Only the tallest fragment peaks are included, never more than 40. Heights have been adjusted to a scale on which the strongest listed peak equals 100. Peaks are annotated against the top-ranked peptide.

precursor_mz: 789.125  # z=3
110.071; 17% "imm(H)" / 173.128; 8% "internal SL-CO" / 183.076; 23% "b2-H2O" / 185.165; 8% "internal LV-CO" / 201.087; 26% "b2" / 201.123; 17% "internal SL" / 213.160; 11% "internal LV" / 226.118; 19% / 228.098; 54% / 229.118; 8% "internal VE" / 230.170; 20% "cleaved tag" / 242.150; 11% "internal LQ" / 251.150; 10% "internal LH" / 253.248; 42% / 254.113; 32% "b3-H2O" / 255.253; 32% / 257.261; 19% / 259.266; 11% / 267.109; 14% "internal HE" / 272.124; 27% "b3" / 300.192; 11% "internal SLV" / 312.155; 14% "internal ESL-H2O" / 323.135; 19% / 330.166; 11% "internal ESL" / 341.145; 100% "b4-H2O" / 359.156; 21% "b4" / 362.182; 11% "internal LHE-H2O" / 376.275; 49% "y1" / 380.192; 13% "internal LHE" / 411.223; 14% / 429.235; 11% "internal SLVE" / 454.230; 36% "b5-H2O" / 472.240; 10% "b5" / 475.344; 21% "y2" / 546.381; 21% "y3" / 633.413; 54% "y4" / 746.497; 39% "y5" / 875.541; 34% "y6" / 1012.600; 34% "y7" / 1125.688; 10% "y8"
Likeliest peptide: [+42.0106]-ASASLVESLVLQLHEISAVK[+229.1629]
Match confidence: 99%
Backbone bonds with an ion: 12 of 19
Organism: Pisum sativum
Precursor neutral mass: 2364.353 Da
Order taken from the database: A1-S2, V6-Q12

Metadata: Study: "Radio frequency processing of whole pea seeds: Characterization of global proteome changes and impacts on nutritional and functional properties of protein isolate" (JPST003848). This sample is of Lathyrus oleraceus subsp. oleraceus origin. Sample details: material: seed protein isolate. Cleaved with trypsin. Tandem mass spectra were obtained on Q Exactive.